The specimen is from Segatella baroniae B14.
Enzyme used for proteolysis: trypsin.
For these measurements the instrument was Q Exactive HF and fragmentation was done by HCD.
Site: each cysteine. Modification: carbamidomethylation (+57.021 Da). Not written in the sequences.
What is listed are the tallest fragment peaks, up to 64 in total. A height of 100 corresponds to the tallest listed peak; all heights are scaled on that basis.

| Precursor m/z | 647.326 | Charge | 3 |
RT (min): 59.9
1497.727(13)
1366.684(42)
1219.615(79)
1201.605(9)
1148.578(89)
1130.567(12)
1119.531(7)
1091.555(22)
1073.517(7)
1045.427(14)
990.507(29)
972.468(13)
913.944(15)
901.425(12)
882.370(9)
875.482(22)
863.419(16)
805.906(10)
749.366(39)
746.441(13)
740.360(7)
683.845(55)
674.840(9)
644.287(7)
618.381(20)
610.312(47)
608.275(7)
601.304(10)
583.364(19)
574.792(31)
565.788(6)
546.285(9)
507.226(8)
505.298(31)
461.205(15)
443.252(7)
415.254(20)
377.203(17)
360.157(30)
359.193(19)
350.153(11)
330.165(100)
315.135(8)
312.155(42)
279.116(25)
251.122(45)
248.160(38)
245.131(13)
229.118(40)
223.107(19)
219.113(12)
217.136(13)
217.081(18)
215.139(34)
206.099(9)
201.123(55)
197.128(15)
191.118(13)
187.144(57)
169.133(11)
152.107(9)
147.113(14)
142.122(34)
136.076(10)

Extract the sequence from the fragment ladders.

The precursor sits at m/z 647.326 with charge 3+, so the neutral mass is 1938.956 Da.

y series read C-terminus first; origin at water plus a proton (19.018):
y1 147.113: +128.095 = K
y2 248.160: +101.047 = T
y3 377.203: +129.043 = E
y4 505.298: +128.095 = K
y5 618.381: +113.083 = L/I
y6 746.441: +128.060 = Q
y7 875.482: +129.041 = E
y8 990.507: +115.025 = D
y9 1091.555: +101.048 = T
y10 1148.578: +57.023 = G
y11 1219.615: +71.037 = A
y12 1366.684: +147.069 = F
y13 1497.727: +131.043 = M
Remainder from the last y ion to MH+: 442.24 = a gap (residues unknown)

Start at 1.007 (a proton) and follow the b series from the N-terminus:
b2 215.139: +214.132 = tentatively L/I + T, order unknown
b3 330.165: +115.026 = D
b4 443.252: +113.087 = L/I

Reading, N- to C-terminus: [gap 214.132]DLMFAGTDEQLKETK (unresolved stretches are given as masses). Each L may be isoleucine.

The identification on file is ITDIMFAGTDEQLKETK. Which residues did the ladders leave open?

- IT: calculated 214.132, observed 214.132
The whole peptide comes to 1938.961 Da, against 1938.956 measured.

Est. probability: 0.99
Matched peaks: 147.113 = y1 | 248.160 = y2 | 377.203 = y3 | 505.298 = y4 | 618.381 = y5 | 746.441 = y6 | 875.482 = y7 | 990.507 = y8 | 1091.555 = y9 | 546.285 = y9^2 | 1148.578 = y10 | 574.792 = y10^2 | 1219.615 = y11 | 610.312 = y11^2 | 1366.684 = y12 | 683.845 = y12^2 | 1497.727 = y13 | 749.366 = y13^2 | 805.906 = y14^2 | 863.419 = y15^2 | 913.944 = y16^2 | 215.139 = b2 | 330.165 = b3 | 443.252 = b4 | 359.193 = y3-H2O | 1130.567 = y10-H2O | 565.788 = y10-H2O^2 | 1201.605 = y11-H2O | 601.304 = y11-H2O^2 | 674.840 = y12-H2O^2 | 740.360 = y13-H2O^2 | 197.128 = b2-H2O | 312.155 = b3-H2O | 187.144 = a2 | 415.254 = a4 | 191.118 = int(FA-CO) | 201.123 = int(DI-CO) | 217.081 = int(TD) | 217.136 = int(IM-CO) | 219.113 = int(FA) | 229.118 = int(DI) | 245.131 = int(IM) | 251.122 = int(MF-CO) | 279.116 = int(MF) | 350.153 = int(MFA) | 360.157 = int(DIM) | 461.205 = int(TDIM) | 507.226 = int(DIMF)